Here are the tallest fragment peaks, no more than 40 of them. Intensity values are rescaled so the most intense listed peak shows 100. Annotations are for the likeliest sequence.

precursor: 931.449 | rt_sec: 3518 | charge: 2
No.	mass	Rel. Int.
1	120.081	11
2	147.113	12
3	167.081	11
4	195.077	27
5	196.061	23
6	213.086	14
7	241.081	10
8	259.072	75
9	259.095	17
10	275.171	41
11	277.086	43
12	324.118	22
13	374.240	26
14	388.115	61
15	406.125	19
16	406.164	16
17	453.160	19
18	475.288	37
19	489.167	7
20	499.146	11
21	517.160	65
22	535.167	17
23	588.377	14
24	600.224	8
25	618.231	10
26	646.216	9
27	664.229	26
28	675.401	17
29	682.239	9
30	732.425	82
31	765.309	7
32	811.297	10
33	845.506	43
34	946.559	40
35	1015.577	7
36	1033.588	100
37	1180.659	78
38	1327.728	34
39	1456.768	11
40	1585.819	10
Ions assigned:
120.081  F immonium
147.113  y1+
213.086  b2-CH4SO+
259.072  b2-H2O+
275.171  y3+
277.086  b2+
374.240  y4+
388.115  b3-H2O+
406.125  b3+
406.164  int(EEF)
475.288  y5+
517.160  b4-H2O+
535.167  b4+
588.377  y6+
664.229  b5-H2O+
675.401  y7+
682.239  b5+
732.425  y8+
765.309  b6-CH4SO+
811.297  b6-H2O+
845.506  y9+
946.559  y10+
1015.577  y11-H2O+
1033.588  y11+
1180.659  y12+
1327.728  y13+
1456.768  y14+
1585.819  y15+
Suggested sequence: EM[Oxidation]EEFFSTLGSLTVGAK (0.99)
Modifications: oxidation on M2 | Chemical formula: C82H128N18O29S | Matched intensity: 84% | Cleavages seen: 14 of 16 | From protein: Rho GTPase-activating protein 22 (ARHGAP22, Q7Z5H3) | Protein positions: 676-692 | Protein's organism: Homo sapiens | Stretches of unproven order: E1-M2, G15-A16

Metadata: The sample was obtained from Homo sapiens. The peptides result from digestion with trypsin. Ion dissociation was performed by HCD.